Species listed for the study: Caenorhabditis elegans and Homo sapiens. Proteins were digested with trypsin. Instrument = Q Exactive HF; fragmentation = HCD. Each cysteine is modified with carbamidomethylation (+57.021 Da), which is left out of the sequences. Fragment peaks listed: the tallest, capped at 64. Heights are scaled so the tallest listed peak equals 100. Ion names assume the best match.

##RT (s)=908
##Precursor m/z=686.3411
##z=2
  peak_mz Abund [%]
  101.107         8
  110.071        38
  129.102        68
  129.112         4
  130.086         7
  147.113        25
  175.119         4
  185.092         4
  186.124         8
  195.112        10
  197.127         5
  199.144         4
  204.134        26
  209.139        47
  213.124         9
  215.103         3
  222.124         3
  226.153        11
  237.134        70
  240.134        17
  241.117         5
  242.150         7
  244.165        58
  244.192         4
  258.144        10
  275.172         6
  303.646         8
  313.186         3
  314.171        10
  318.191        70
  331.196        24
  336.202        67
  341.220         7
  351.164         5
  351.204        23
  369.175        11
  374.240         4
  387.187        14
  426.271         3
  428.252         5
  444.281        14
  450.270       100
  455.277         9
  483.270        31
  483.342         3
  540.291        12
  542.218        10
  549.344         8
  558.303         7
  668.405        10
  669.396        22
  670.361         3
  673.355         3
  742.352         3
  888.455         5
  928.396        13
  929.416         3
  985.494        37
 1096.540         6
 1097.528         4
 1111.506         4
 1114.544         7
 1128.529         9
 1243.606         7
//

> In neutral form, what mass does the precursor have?
1370.668 Da [(m/z − 1.00728) × 2].

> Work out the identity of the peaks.
m/z 147.11: y1 +K
m/z 244.17: y2 +P
m/z 331.20: y3 +S
m/z 444.28: y4 +I
m/z 673.36: y6 +ND
m/z 888.46: y8 +SQ
m/z 985.49: y9 +P
m/z 1114.54: y10 +E
m/z 258.14: b2 +KE
m/z 387.19: b3 +E
m/z 928.40: b8
m/z 1128.53: b10 +IS
m/z 129.10: y1-H2O
m/z 130.09: y1-NH3
m/z 226.15: y2-H2O
m/z 313.19: y3-H2O
m/z 314.17: y3-NH3
m/z 426.27: y4-H2O
m/z 1096.54: y10-H2O
m/z 1097.53: y10-NH3
m/z 240.13: b2-H2O
m/z 241.12: b2-NH3
m/z 369.18: b3-H2O
m/z 1111.51: b10-NH3
m/z 101.11: a1
m/z 542.22: PSQND internal

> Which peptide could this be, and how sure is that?
KEEPSQNDISPK
Match probability: 0.99

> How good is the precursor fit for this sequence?
The error is -0.1 ppm, given a calculated m/z of 686.3412.

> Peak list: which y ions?
y1, y2, y3, y4, y6, y8, y9 and y10.